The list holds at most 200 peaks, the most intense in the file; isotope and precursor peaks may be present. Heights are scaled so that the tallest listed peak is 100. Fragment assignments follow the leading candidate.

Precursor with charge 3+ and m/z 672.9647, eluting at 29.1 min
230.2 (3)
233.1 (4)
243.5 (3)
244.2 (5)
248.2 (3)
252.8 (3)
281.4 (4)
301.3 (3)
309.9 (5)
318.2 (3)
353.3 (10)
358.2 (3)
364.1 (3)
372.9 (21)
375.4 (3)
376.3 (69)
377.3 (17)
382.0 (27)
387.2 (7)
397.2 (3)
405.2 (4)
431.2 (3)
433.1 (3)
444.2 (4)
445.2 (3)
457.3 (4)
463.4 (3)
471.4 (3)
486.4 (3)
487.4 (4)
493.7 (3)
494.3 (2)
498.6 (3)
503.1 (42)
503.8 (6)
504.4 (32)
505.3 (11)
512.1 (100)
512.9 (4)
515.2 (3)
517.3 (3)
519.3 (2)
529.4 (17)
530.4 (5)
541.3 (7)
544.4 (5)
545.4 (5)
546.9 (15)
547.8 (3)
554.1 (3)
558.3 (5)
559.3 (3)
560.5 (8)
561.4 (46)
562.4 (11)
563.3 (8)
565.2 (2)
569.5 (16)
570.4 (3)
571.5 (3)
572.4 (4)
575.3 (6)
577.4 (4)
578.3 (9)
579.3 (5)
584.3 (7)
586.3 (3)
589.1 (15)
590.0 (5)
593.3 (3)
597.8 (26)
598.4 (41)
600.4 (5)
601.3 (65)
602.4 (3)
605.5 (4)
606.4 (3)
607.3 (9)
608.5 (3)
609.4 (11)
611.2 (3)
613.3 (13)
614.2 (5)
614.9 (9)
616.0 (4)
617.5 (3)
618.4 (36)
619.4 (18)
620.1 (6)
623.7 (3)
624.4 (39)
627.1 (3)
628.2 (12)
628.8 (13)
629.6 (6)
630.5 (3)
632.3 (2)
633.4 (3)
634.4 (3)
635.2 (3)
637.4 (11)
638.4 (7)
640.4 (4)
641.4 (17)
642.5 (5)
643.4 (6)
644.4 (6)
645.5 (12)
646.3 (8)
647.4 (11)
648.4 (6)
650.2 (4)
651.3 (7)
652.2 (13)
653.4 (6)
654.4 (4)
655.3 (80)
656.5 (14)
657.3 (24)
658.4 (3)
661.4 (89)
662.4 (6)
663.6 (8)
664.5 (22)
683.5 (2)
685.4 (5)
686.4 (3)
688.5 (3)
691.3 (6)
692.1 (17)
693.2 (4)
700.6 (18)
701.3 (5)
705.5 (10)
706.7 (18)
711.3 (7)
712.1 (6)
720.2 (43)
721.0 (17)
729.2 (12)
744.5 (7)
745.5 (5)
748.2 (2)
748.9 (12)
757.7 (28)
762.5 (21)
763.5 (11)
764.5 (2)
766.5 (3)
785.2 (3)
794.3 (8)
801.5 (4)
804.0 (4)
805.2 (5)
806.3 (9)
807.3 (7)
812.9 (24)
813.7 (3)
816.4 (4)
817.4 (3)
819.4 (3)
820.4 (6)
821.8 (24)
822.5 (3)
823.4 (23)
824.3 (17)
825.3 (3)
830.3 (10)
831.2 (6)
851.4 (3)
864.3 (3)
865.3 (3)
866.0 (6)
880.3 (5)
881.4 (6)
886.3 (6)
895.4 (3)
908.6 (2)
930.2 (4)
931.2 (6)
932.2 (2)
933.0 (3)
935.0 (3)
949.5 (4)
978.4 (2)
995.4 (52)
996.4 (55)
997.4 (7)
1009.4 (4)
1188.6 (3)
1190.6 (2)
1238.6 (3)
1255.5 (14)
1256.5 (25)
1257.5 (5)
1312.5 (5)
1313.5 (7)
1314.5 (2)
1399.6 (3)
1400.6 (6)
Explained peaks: 376.3 y(1) +K[+229.1629], 504.4 y(2) +Q, 561.4 y(3) +G, 618.4 y(4) +G, 705.5 y(5) +S, 353.3 y(5) 2+, 762.5 y(6) +G, 382.0 y(6) 2+, 512.1 y(8) 2+ +PY, 569.5 y(9) 2+ +D, 597.8 y(10) 2+ +G, 663.6 y(11) 2+ +M, 794.3 y(13) 2+ +M[+15.9949]N, 431.2 b(6), 578.3 b(7) +M[+15.9949], 823.4 b(9) +NM, 880.3 b(10) +G, 995.4 b(11) +D, 546.9 b(12) 2+ +P, 1255.5 b(13) +Y, 628.2 b(13) 2+, 1312.5 b(14) +G, 1399.6 b(15) +S, 700.6 b(15) 2+, 560.5 y(9)-H2O 2+, 806.3 b(9)-NH3, 720.2 y(12) 2+ or b(16)-H2O 2+, 377.3 y(1) 13C, 505.3 y(2) 13C, 562.4 y(3) 13C, 619.4 y(4) 13C, 763.5 y(6) 13C
Best hit: MGGGGAM[+15.9949]NMGDPYGSGGQK[+229.1629] (85%); else M[+15.9949]GGGGAMNMGDPYGSGGQK[+229.1629] (10%)
Modifications: oxidation on M7 and a TMT 6/10/11-plex tag on K19
Molecular formula: C78[13C]4H130N23[15N]O29S3
Theoretical neutral mass: 2015.8702 Da
Precursor mass error: +1.0 ppm
Explained intensity: 33%
Protein: Splicing factor, proline- and glutamine-rich (SFPQ, P23246)
Protein positions: 612-630
Neutral mass: 2015.872 Da

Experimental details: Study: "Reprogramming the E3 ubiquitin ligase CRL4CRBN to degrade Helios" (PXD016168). Origin (species): Homo sapiens. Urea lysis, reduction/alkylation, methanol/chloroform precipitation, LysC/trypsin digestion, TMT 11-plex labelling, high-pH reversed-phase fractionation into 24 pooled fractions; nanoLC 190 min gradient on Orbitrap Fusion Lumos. Sample details: run type: fraction series; strain: Jurkat; material: cells; health: T-cell acute lymphoblastic leukemia cell line; time: 4 hours; tmt channels: vehicle (DMSO) x3, ALV1 1 µM, ALV2 1 µM; fraction: 15. Digest: trypsin. Mass spectrometer Orbitrap Fusion Lumos, fragmentation CID. Fragment m/z values are accurate only to about 0.5.